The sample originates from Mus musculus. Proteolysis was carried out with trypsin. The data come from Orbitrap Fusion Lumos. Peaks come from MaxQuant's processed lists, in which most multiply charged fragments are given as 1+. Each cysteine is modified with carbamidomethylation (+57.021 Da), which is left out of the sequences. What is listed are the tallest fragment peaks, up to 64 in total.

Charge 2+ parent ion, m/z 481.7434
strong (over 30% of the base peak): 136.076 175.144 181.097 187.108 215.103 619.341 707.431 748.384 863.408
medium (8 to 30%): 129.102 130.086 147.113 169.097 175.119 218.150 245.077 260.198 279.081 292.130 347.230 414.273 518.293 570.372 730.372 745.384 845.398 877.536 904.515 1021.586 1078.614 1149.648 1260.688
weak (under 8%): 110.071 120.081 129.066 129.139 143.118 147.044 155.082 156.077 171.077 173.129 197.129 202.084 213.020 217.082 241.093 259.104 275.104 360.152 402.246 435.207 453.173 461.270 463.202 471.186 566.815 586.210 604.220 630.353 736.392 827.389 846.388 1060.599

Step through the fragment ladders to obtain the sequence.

The 2+ precursor ion, m/z 481.7434, has neutral mass 961.472 Da.

The y series is read from the C-terminus and starts from water plus a proton (19.018):
y1 147.113: +128.095 = K
y2 260.198: +113.085 = L/I
y3 347.230: +87.032 = S
y4 461.270: +114.040 = N
y5 518.293: +57.023 = G
y6 619.341: +101.048 = T
y7 748.384: +129.043 = E
y8 863.408: +115.024 = D
MH+ - last y ion: 99.07 = V

The peptide that matches is VDETGNSLK, with a calculated mass of 961.472 Da. Telling L from I takes more than these masses.

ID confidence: secure, 99%
Fragment matches:
m/z 147.11: y1
m/z 260.20: y2
m/z 347.23: y3
m/z 461.27: y4
m/z 518.29: y5
m/z 619.34: y6
m/z 748.38: y7
m/z 863.41: y8
m/z 215.10: b2
m/z 129.10: y1-H2O
m/z 130.09: y1-NH3
m/z 730.37: y7-H2O
m/z 845.40: y8-H2O
m/z 846.39: y8-NH3
m/z 187.11: a2
m/z 241.09: GNS-H2O internal
m/z 259.10: GNS internal
m/z 360.15: TGNS internal